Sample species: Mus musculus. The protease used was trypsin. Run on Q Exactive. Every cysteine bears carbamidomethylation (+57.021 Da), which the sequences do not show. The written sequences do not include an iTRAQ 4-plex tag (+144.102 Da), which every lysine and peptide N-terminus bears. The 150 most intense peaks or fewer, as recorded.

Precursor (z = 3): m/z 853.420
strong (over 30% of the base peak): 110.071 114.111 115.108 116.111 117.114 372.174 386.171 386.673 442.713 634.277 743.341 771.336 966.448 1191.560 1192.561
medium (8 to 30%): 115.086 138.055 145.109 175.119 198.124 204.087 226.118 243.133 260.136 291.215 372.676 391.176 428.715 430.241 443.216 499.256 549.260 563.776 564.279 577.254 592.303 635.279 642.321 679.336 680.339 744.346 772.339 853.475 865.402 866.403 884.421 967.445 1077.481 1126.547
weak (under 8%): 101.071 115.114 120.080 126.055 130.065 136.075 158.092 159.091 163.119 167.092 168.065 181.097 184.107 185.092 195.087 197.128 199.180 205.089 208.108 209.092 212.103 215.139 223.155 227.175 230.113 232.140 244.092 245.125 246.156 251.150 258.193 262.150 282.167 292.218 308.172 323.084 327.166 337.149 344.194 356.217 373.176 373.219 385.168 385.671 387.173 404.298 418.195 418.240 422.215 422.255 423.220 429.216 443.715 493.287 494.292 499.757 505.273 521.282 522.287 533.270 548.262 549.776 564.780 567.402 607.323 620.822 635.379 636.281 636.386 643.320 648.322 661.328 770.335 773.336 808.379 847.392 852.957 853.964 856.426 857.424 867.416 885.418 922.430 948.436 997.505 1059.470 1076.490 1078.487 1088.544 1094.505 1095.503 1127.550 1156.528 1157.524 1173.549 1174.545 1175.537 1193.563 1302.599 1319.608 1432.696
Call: DMWGHLLELQPQTGESSSGVSR (99%)
Modifications: only the fixed ones | Formula: C106[13C]3H172N31[15N]O37S | Calculated monoisotopic mass: 2557.2353 Da | Explained intensity: 74% | Backbone bonds with an ion: 20 of 21 | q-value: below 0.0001 | Source protein: Dynein, axonemal, heavy chain 10 (Dnah10, D3YYQ8) | Taxon: Mus musculus | Measured neutral mass: 2557.238 Da
Explained peaks: 101.071 = Imm-Q, 110.071 = Imm-H, 114.111 = reporter ion, 115.108 = reporter ion, 115.114 = reporter ion, 116.111 = reporter ion, 117.114 = reporter ion, 145.109 = intact tag, 158.092 = y1-17, 159.091 = Imm-W, 167.092 = int GH-28, 175.119 = y1, 195.087 = int GH, 198.124 = int QP-28, 199.180 = int LL-28, 212.103 = int QT-18, 215.139 = int LE-28, 223.155 = int HL-28, 226.118 = int QP, 227.175 = int LL, 230.113 = int QT, 232.140 = a1, 243.133 = int LE, 245.125 = y2-17, 251.150 = int HL, 260.136 = b1, 262.150 = y2, 308.172 = int GHL, 327.166 = int PQT, 344.194 = y3-17, 356.217 = int LLE, 386.171 = b5^2, 386.673 = b5^2 iso1, 387.173 = b5^2 iso2, 391.176 = b2, 418.240 = y4, 442.713 = b6^2, 443.216 = b6^2 iso1, 443.715 = b6^2 iso2, 499.256 = b7^2, 499.757 = b7^2 iso1, 505.273 = y5, 549.260 = a3, 563.776 = b8^2, 564.279 = b8^2 iso1, 564.780 = b8^2 iso2, 577.254 = b3, 592.303 = y6, 634.277 = b4, 635.279 = b4 iso1, 636.281 = b4 iso2, 661.328 = y7-18, 679.336 = y7, 680.339 = y7 iso1, 743.341 = a5, 744.346 = a5 iso1, 771.336 = b5, 772.339 = b5 iso1, 773.336 = b5 iso2, 808.379 = y8, 847.392 = y9-18, 856.426 = a6, 857.424 = a6 iso1, 865.402 = y9, 866.403 = y9 iso1, 884.421 = b6, 885.418 = b6 iso1, 948.436 = y10-18, 966.448 = y10, 967.445 = y10 iso1, 997.505 = b7, 1076.490 = y11-18, 1077.481 = y11-17, 1078.487 = y11-17 iso1, 1094.505 = y11, 1095.503 = y11 iso1, 1126.547 = b8, 1127.550 = b8 iso1, 1173.549 = y12-18, 1174.545 = y12-18 iso1, 1191.560 = y12, 1192.561 = y12 iso1, 1193.563 = y12 iso2, 1302.599 = y13-17, 1319.608 = y13, 1432.696 = y14